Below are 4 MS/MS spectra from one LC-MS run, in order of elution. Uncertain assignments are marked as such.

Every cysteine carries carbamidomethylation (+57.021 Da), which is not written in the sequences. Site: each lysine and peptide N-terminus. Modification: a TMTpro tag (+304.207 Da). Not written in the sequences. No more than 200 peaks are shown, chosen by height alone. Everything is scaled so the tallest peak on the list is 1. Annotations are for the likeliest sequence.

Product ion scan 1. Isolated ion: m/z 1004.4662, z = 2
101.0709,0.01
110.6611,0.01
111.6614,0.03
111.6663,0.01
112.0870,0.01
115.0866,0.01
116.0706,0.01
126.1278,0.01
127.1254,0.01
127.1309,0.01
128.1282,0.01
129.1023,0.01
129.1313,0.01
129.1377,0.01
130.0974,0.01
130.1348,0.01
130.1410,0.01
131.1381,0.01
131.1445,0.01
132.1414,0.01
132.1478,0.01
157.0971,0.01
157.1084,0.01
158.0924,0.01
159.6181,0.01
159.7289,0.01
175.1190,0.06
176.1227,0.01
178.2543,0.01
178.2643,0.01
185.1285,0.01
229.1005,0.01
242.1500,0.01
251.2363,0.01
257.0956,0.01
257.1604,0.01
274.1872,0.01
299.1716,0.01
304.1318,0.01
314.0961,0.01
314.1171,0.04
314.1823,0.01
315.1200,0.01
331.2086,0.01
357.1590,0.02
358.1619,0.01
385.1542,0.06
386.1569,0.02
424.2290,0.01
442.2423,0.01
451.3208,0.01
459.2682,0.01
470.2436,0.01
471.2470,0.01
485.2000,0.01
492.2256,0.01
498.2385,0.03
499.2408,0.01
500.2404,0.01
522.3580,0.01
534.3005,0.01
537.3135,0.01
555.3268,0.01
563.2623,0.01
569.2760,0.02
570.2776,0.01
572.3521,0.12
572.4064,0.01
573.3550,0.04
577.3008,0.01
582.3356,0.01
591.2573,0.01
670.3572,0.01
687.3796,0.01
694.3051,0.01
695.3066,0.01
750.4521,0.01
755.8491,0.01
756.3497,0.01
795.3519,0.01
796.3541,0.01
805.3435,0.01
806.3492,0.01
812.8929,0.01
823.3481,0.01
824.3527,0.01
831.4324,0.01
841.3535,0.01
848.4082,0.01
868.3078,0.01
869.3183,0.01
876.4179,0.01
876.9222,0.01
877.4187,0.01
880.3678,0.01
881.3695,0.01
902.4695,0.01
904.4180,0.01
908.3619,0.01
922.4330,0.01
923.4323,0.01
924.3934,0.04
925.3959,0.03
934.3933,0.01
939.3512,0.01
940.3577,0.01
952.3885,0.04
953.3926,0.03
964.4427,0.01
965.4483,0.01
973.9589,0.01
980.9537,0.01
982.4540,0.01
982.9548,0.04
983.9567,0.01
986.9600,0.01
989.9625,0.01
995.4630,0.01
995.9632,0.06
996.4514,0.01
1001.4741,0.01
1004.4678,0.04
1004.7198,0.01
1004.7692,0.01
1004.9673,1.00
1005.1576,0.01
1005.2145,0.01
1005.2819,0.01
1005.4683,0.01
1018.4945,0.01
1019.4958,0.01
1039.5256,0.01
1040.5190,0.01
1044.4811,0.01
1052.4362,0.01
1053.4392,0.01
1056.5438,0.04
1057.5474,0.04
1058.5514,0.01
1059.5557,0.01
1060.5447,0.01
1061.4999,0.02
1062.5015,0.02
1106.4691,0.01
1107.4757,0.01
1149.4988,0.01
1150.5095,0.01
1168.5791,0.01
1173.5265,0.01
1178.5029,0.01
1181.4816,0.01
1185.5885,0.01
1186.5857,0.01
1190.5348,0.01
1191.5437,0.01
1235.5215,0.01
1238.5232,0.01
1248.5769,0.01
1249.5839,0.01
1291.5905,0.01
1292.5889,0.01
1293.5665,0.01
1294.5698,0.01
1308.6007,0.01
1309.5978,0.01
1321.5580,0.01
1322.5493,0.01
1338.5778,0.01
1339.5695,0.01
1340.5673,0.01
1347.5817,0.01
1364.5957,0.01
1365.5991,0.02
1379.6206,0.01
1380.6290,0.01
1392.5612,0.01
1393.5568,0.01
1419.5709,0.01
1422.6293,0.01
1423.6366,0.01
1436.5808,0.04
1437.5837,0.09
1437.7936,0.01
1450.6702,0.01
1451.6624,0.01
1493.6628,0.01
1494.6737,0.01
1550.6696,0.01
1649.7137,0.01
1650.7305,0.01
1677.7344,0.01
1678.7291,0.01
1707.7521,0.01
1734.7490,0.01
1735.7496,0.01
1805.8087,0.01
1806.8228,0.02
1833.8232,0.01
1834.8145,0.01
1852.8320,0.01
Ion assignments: none
Putative peptide: not identified
Observed mass: 2006.918 Da

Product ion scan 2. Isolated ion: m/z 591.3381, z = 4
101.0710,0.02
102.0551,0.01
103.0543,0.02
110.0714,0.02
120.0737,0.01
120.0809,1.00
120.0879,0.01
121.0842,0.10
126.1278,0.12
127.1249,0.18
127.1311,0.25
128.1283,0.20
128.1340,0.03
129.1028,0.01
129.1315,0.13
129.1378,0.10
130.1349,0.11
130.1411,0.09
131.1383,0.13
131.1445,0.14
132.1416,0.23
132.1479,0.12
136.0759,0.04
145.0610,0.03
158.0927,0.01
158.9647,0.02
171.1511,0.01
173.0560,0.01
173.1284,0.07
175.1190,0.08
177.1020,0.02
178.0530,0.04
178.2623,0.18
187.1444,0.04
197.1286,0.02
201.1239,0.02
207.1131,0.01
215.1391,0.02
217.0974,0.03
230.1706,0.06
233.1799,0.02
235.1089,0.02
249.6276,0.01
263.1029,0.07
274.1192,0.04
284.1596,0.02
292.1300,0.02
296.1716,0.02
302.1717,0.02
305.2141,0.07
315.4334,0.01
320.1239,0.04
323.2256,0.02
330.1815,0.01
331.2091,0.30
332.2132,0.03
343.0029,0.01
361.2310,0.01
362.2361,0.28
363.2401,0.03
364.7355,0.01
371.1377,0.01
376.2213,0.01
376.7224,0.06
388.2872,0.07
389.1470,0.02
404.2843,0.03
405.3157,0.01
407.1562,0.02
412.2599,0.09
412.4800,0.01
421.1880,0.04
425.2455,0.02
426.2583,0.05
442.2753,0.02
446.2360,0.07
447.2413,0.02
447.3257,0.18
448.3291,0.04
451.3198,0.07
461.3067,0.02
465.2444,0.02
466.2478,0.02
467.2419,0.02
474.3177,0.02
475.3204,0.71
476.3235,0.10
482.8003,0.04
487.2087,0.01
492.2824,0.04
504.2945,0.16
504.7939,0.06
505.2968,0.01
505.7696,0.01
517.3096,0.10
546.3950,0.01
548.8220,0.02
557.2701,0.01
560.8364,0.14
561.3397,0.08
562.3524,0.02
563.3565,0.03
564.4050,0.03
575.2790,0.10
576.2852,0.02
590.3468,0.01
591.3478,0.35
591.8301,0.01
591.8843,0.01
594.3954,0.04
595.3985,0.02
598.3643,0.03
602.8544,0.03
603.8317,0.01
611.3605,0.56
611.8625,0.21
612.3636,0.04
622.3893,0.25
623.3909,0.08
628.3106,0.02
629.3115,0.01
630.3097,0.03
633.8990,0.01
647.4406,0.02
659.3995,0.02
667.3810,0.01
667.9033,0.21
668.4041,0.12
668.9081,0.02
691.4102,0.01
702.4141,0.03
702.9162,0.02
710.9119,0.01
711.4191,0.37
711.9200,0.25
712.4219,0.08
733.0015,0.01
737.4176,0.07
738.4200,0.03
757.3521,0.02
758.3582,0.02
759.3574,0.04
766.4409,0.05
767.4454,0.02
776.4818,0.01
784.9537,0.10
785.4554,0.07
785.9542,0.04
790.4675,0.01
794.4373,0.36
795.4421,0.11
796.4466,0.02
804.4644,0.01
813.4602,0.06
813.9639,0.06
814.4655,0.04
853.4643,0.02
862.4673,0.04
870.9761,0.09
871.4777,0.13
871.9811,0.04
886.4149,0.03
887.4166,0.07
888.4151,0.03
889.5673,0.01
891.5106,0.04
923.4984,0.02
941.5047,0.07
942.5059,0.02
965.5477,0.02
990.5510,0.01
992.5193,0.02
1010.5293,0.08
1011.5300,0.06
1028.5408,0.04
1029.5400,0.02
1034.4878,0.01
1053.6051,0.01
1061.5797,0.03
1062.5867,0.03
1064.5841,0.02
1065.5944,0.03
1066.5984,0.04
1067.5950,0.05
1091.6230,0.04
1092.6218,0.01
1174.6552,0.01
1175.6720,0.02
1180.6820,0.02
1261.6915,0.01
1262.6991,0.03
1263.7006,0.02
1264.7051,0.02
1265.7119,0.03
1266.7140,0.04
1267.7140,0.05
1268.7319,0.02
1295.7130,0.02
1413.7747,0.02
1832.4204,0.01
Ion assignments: none
Putative peptide: unknown
Observed mass: 2361.323 Da

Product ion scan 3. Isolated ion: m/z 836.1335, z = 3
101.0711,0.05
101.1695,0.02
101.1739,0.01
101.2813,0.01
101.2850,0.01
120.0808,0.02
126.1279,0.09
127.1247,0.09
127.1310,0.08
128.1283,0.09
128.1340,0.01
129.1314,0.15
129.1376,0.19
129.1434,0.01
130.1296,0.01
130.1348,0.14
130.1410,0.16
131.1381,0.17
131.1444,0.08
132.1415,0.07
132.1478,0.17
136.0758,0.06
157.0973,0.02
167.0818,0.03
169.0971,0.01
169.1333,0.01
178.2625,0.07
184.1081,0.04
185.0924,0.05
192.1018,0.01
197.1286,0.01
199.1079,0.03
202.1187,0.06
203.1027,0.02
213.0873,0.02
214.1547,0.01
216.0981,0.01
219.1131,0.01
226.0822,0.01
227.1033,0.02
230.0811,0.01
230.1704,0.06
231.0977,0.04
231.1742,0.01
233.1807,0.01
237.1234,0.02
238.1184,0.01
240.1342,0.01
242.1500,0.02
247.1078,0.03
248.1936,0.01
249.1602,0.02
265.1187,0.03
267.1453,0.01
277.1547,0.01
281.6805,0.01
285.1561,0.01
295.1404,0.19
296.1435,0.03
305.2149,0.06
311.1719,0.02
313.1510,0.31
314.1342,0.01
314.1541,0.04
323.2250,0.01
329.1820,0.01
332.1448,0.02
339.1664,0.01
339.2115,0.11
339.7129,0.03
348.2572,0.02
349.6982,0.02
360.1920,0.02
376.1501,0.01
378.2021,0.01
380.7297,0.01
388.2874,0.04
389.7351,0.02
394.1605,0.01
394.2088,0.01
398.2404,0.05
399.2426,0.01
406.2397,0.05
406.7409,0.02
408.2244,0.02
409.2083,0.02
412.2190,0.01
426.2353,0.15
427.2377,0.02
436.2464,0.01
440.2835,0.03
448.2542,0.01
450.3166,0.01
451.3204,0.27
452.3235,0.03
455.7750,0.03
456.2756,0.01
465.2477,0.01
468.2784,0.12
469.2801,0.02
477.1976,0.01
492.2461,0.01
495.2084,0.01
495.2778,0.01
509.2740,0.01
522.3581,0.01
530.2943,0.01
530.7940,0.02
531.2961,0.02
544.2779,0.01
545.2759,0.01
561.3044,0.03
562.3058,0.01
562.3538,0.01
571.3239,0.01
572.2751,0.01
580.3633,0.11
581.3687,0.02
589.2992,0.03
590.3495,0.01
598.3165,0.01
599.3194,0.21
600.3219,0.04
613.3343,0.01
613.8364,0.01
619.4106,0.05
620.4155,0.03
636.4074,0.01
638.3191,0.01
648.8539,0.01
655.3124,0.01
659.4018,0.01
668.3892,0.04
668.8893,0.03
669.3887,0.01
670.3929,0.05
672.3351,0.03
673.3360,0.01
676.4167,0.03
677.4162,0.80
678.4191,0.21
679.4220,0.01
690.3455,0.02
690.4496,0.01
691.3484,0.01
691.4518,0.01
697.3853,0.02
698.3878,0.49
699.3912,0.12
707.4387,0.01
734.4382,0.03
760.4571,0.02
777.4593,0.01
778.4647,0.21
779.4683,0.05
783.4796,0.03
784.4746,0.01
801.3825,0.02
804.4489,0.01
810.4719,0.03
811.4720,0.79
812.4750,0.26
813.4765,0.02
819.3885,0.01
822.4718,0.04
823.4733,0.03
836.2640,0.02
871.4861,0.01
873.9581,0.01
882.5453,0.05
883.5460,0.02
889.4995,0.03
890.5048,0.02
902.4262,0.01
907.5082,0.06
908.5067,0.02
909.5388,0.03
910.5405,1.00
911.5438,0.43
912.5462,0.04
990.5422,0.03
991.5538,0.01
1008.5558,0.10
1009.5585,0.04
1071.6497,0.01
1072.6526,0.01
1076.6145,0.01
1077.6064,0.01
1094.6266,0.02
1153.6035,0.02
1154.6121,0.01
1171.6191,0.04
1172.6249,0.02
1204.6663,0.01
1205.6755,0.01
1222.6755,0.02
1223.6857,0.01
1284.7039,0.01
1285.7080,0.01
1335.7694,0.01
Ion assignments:
451.3204 y1 +K
580.3633 y2 +E
677.4162 y3 +P
339.2115 y3 2+
778.4647 y4 +T
389.7351 y4 2+
907.5082 y5 +E
1008.5558 y6 +T
1171.6191 y7 +Y
1284.7039 y8 +L
468.2784 b1 +Y
599.3194 b2 +M
698.3878 b3 +V
811.4720 b4 +L
910.5405 b5 +V
1094.6266 b7 +PS
1222.6755 b8 +Q
1335.7694 b9 +L
562.3538 y2-H2O
281.6805 y2-H2O 2+
659.4018 y3-H2O
760.4571 y4-H2O
380.7297 y4-H2O 2+
889.4995 y5-H2O
990.5422 y6-H2O
1153.6035 y7-H2O
1076.6145 b7-H2O
1204.6663 b8-H2O
440.2835 a1
571.3239 a2
670.3929 a3
783.4796 a4
882.5453 a5
157.0973 int. PS-CO
167.0818 int. PS-H2O
169.1333 int. VP-CO
185.0924 int. PS
197.1286 int. VP
199.1079 int. TP
203.1027 int. TE-CO
213.0873 int. TE-H2O
214.1547 int. QL-CO
216.0981 int. SQ
227.1033 int. PE
231.0977 int. TE
237.1234 int. YT-CO
242.1500 int. QL
247.1078 int. YT-H2O
249.1602 int. LY-CO
265.1187 int. YT
277.1547 int. LY
295.1404 int. PSQ-H2O
311.1719 int. SQL-H2O
313.1510 int. PSQ
314.1342 int. TET-H2O
329.1820 int. SQL
332.1448 int. TET
360.1920 int. LYT-H2O
376.1501 int. YTE-H2O
378.2021 int. LYT
394.1605 int. YTE
412.2190 int. VPSQ
426.2353 int. PSQL
492.2461 int. SQLY
495.2084 int. YTET
589.2992 int. PSQLY
690.3455 int. PSQLYT
101.0711 imm. Q
136.0758 imm. Y
305.2149 whole tag
126.1279 reporter ion
127.1247 reporter ion
127.1310 reporter ion
128.1283 reporter ion
128.1340 reporter ion
129.1314 reporter ion
129.1376 reporter ion
129.1434 reporter ion
130.1296 reporter ion
130.1348 reporter ion
130.1410 reporter ion
131.1381 reporter ion
131.1444 reporter ion
132.1415 reporter ion
132.1478 reporter ion
296.1435 int. PSQ-H2O isotope
314.1541 int. PSQ isotope
339.7129 y3 2+ isotope
427.2377 int. PSQL isotope
452.3235 y1 isotope
469.2801 b1 isotope
581.3687 y2 isotope
600.3219 b2 isotope
678.4191 y3 isotope
679.4220 y3 2nd isotope
691.3484 int. PSQLYT isotope
699.3912 b3 isotope
779.4683 y4 isotope
812.4750 b4 isotope
813.4765 b4 2nd isotope
883.5460 a5 isotope
890.5048 y5-H2O isotope
908.5067 y5 isotope
911.5438 b5 isotope
912.5462 b5 2nd isotope
991.5538 y6-H2O isotope
1009.5585 y6 isotope
1154.6121 y7-H2O isotope
1172.6249 y7 isotope
1205.6755 b8-H2O isotope
1223.6857 b8 isotope
1285.7080 y8 isotope
Putative peptide: YMVLVPSQLYTETPEK
Posterior probability: 99%
Share of listed intensity explained: 86% | Observed mass: 2505.379 Da

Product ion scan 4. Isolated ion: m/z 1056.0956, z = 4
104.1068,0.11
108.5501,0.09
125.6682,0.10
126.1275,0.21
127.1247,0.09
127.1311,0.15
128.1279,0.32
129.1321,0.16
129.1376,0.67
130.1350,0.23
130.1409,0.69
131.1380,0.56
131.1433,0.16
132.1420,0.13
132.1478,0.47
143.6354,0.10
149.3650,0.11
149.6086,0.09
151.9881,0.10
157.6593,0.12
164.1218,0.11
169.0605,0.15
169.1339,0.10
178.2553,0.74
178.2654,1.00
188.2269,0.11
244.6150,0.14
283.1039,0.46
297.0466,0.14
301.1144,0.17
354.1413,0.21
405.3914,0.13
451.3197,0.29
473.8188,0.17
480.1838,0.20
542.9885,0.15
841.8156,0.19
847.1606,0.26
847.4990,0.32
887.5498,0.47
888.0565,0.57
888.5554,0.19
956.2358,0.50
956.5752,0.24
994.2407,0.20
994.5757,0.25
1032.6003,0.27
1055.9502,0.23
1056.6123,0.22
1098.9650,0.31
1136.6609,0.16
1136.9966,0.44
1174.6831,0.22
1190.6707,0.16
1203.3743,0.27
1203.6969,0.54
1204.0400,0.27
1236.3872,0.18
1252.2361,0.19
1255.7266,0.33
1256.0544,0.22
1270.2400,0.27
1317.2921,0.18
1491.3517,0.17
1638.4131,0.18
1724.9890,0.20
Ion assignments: none
Putative peptide: unknown
Observed mass: 4220.353 Da

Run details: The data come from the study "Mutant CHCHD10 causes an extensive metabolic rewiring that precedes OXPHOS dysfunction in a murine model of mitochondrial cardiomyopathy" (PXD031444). This one is from Mus musculus. Sample details: material: heart. The peptides come from proteins digested with trypsin. Instrument: Orbitrap Fusion Lumos; fragmentation: HCD.